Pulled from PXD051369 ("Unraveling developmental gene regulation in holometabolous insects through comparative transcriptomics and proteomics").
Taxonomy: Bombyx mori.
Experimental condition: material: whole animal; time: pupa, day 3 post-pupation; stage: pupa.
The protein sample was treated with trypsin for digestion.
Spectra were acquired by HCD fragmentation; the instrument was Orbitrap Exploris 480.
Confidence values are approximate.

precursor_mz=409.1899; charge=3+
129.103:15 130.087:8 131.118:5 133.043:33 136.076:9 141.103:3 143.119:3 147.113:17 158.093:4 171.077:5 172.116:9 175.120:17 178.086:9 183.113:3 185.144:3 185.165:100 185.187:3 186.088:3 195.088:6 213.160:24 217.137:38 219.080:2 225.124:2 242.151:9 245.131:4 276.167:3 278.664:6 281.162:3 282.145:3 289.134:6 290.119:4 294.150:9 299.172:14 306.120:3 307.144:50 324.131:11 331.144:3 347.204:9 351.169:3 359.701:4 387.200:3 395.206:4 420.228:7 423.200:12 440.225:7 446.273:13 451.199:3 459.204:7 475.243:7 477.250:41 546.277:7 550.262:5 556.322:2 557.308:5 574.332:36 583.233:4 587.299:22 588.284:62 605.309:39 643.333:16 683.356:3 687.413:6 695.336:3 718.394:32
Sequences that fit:
#1 HGEVC[+57.0215]PANWR (prob. 90%)
Mods: carbamidomethylation on C5
Chemical formula: C52H76N18O15S
Theoretical neutral mass: 1224.5458 Da
Share of listed intensity explained: 15%
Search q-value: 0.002
Taxon: Bombyx mori
Precursor neutral mass: 1224.548 Da
Ions assigned:
133.043: Imm-C(cam)
158.093: y1-NH3
175.120: y1
195.088: b2
306.120: b3-H2O
324.131: b3
395.206: a4
423.200: b4
475.243: y3
546.277: y4
583.233: b5
643.333: y5